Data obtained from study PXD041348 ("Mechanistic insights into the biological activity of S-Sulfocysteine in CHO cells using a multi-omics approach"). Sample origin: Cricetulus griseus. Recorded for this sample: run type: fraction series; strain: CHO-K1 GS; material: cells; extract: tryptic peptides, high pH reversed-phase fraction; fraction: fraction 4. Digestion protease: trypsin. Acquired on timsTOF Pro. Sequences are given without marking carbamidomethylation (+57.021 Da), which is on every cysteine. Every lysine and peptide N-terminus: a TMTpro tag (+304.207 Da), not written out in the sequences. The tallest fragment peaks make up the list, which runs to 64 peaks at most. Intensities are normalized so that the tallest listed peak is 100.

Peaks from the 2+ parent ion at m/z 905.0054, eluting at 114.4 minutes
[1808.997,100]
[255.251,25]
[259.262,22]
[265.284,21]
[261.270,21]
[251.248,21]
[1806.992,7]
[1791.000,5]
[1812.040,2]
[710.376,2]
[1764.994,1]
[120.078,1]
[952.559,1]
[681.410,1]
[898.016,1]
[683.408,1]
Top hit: SGFNFGTIETK
Confidence in the match: fairly high
Error: -0.2 ppm | Intensity explained: 45% | Neutral mass: 1807.996 Da
Explained peaks: y3+ 681.410 | y6+ 952.559 | b4+ 710.376 | prec+ 1808.997 | imm F 120.078